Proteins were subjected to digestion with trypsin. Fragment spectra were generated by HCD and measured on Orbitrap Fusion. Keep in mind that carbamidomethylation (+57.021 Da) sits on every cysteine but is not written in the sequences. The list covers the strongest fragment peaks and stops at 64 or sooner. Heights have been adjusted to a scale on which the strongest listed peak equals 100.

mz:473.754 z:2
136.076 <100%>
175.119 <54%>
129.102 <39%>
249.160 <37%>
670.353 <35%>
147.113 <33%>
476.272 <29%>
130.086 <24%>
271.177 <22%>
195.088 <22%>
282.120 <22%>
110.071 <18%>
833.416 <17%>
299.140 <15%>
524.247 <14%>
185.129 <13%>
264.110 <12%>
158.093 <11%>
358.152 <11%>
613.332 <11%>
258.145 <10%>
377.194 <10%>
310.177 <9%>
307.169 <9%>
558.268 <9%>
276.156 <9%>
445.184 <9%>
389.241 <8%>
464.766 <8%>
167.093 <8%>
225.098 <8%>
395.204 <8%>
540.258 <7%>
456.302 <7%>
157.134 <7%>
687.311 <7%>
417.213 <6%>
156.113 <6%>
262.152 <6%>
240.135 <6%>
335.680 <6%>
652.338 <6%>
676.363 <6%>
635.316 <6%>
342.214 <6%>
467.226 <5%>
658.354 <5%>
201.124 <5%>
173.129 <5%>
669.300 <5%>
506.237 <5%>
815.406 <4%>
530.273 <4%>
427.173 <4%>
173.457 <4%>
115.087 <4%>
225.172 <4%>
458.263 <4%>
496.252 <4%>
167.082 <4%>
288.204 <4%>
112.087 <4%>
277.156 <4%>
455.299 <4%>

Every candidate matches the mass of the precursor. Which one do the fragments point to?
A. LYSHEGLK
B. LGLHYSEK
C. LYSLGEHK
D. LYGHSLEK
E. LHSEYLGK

D (LYGHSLEK).

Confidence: very strong
Fragment annotation: imm H (110.071); y1-H2O (129.102); y1-NH3 (130.086); imm Y (136.076); y1 (147.113); internal-GH-CO (167.093); internal-SL-CO (173.129); internal-GH (195.088); internal-SL (201.124); internal-HS (225.098); a2 (249.160); y2-H2O (258.145); internal-GHS-H2O (264.110); y2 (276.156); b2 (277.156); internal-GHS (282.120); y5++ (307.169); y6++ (335.680); internal-YGH (358.152); y3 (389.241); internal-GHSL (395.204); y7++ (417.213); internal-YGHS (445.184); y4-H2O (458.263); internal-HSLE (467.226); y4 (476.272); a5 (530.273); b5-H2O (540.258); b5 (558.268); y5 (613.332); y6-H2O (652.338); y6 (670.353); y7-H2O (815.406); y7 (833.416)